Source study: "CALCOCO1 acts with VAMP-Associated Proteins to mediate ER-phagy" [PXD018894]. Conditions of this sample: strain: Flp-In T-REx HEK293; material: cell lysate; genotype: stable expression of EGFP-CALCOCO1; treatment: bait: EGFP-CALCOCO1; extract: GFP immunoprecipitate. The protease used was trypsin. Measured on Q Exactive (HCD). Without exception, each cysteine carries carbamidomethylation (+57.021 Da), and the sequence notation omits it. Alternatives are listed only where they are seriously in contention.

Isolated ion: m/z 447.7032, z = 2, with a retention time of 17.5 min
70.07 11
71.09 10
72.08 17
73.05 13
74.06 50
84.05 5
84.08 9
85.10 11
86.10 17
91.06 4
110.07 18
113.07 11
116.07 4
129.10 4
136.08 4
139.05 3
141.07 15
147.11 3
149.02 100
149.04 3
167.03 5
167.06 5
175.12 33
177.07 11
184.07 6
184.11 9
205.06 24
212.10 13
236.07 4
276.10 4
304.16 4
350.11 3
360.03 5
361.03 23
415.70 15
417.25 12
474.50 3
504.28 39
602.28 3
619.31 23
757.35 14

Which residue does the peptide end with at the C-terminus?
R (arginine).

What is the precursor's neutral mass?
893.392 Da, found by subtracting 1.00728 from the m/z and multiplying the difference by 2.

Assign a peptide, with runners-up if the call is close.
GM[Oxidation]EGSLER
Chance of being right: 98%

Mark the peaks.
504.28 (y4), 175.12 (y1), 205.06 (b2), 86.10 (immonium L/I), 141.07 (b2-64), 415.70 (prec-64^2+), 417.25 (y3), 177.07 (a2), 84.05 (immonium E-18), 304.16 (y2)

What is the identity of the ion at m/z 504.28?
You are looking at y4 at m/z 504.28, which corresponds to the last 4 residues (SLER), charge 1+.